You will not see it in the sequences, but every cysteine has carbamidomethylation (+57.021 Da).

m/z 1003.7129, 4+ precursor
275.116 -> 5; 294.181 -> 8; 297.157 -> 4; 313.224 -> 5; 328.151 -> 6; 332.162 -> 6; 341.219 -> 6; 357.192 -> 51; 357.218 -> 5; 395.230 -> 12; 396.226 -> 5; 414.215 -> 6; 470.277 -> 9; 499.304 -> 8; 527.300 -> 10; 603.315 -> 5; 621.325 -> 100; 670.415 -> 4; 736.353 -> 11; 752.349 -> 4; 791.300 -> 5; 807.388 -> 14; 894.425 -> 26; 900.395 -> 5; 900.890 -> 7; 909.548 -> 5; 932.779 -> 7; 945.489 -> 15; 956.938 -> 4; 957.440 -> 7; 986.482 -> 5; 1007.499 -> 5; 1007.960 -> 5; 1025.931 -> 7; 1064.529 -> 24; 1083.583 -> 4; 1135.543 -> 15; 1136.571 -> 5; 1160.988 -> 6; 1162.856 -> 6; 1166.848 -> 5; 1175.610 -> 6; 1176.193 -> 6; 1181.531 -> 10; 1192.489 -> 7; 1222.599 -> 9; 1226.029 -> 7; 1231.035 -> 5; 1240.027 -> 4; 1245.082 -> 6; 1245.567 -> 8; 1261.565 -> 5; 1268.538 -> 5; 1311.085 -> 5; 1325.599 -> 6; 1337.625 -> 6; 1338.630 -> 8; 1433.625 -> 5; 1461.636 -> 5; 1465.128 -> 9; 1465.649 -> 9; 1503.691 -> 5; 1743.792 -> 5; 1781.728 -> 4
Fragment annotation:
m/z 294.181: y_2
m/z 395.230: y_3
m/z 621.325: y_5
m/z 736.353: y_6
m/z 807.388: y_7
m/z 894.425: y_8
m/z 1007.499: y_9
m/z 1064.529: y_10
m/z 1222.599: y_12
m/z 1337.625: y_13
m/z 1743.792: y_16
m/z 1025.931: y_19^2+
m/z 1192.489: y_22^2+
m/z 1465.128: y_27^2+
m/z 357.192: b_3
m/z 470.277: b_4
m/z 527.300: b_5
m/z 1083.583: b_11
m/z 603.315: y_5-H2O
m/z 499.304: a_5
m/z 328.151: int PET
m/z 332.162: int PAY
m/z 1338.630: y_13 iso1
Peptide: GLWLGPLSGTTPAYLTGEFPGDYGWDSAGLSADPETFK, carrying a calcium ion in place of two protons (+37.947 Da) at an undetermined site (prob. 40%) / something else (prob. 60%)

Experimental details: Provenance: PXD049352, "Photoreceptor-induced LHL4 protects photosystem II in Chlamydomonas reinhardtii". The origin of the sample is Chlamydomonas reinhardtii. Digestion of the proteins employed trypsin. These spectra were measured on Orbitrap Exploris 480.